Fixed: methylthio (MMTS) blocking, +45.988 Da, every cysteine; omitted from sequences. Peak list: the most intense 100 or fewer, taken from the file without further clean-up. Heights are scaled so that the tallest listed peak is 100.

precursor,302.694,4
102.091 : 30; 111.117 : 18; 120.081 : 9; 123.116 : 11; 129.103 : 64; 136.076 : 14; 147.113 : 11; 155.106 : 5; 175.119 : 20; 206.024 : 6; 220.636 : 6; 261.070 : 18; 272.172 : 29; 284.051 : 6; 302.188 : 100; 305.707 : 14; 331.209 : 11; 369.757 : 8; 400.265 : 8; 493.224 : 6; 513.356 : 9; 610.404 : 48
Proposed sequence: INELKPLKPR
Probability correct: 99%
Theoretical neutral mass: 1206.7448 Da
Cleavages seen: 6 of 9
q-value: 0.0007
Marked peaks: 175.119: y(1), 272.172: y(2), 305.707: y(5)²⁺, 369.757: y(6)²⁺, 400.265: y(3), 513.356: y(4), 610.404: y(5)

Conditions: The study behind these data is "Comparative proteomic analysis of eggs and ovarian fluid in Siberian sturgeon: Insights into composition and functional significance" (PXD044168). Source species: Acipenser baerii. For digestion, trypsin was used. MS/MS acquired on Orbitrap Exploris 480.